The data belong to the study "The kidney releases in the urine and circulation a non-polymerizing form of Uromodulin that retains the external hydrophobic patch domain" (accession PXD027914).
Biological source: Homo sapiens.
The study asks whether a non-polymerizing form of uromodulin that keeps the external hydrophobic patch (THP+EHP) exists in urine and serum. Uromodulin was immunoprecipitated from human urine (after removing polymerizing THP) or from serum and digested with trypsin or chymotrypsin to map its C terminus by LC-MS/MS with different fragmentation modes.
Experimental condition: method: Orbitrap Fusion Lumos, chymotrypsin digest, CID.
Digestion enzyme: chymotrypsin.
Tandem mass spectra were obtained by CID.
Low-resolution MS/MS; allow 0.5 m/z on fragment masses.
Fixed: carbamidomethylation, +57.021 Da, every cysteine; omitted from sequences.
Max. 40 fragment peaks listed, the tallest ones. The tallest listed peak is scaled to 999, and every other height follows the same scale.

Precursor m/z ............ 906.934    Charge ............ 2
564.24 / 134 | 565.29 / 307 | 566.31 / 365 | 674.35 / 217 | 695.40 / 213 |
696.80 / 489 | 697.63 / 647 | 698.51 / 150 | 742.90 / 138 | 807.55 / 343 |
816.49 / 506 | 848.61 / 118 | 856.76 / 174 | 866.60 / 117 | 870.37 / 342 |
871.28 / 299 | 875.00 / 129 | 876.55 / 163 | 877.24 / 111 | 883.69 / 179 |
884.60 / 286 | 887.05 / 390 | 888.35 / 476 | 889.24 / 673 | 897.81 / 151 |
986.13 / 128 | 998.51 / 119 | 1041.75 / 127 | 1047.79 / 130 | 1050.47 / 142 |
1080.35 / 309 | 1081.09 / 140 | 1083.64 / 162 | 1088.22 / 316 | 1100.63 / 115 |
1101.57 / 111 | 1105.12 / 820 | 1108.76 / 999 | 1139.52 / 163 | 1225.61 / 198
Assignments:
y_10	1139.52
b_6	674.35
b_8 +PV	870.37
b_9 +Q	998.51
b_11 +NL	1225.61
b_15++	816.49
precursor-H2O++	897.81
Top hit: GRVM[Oxidation]VDPVQNLGDSFY
Posterior probability: 90%
Elemental formula: C79H121N21O26S | Theoretical neutral mass: 1811.8512 Da | Matched intensity: 15% | From protein: FRAS1-related extracellular matrix protein 2 (FREM2, Q5SZK8)